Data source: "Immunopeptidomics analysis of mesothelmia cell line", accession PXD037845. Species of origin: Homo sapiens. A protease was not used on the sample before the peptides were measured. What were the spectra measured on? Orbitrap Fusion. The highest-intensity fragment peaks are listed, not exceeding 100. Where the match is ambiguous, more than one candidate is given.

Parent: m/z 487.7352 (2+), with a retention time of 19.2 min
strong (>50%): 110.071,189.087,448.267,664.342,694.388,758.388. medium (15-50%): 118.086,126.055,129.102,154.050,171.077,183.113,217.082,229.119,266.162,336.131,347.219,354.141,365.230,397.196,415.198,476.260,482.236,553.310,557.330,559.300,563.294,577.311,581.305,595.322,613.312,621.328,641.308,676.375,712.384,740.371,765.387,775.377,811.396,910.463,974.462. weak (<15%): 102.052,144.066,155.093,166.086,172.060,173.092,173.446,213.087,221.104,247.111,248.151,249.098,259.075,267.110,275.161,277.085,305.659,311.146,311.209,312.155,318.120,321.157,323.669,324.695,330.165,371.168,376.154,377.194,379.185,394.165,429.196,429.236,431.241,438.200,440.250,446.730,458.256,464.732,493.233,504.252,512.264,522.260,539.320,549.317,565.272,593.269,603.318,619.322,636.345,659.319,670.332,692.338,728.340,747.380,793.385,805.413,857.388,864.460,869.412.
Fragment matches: {"y(1) +V": 118.086, "y(3) +M(+15.99)E": 394.165, "y(4) +V": 493.233, "y(5) +K": 621.328, "y(6) +H": 758.388, "b(2) +SE": 217.082, "b(3) +H": 354.141, "b(4) +K": 482.236, "b(5) +V": 581.305, "b(6) +M(+15.99)": 728.340, "b(7) +E": 857.388, "b(7)²⁺": 429.196, "y(2)-H2O": 229.119, "y(3)-CH4SO": 330.165, "y(3)-H2O": 376.154, "y(4)-CH4SO": 429.236, "y(5)-CH4SO": 557.330, "y(5)-H2O": 603.318, "y(6)-CH4SO": 694.388, "y(6)-H2O": 740.371, "y(7)-H2O": 869.412, "b(3)-H2O": 336.131, "b(5)-H2O": 563.294, "b(6)-CH4SO": 664.342, "b(7)-CH4SO": 793.385, "a(2)": 189.087, "a(5)": 553.310, "prec": 974.462, "internal HKV": 365.230, "internal KVM(+15.99)E": 504.252, "internal HKVM(+15.99)": 512.264, "immonium H": 110.071}
Suggested sequence: SEHKVM(+15.99)EV
Reliability: 99%
Could also be: none
Mods: oxidation on M6
Calculated mass: 973.4539 Da
Bond coverage: 6 of 7
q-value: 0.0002
Organism: Homo sapiens
Observed mass: 973.456 Da
Order not fixed by the main ion series: S1-E2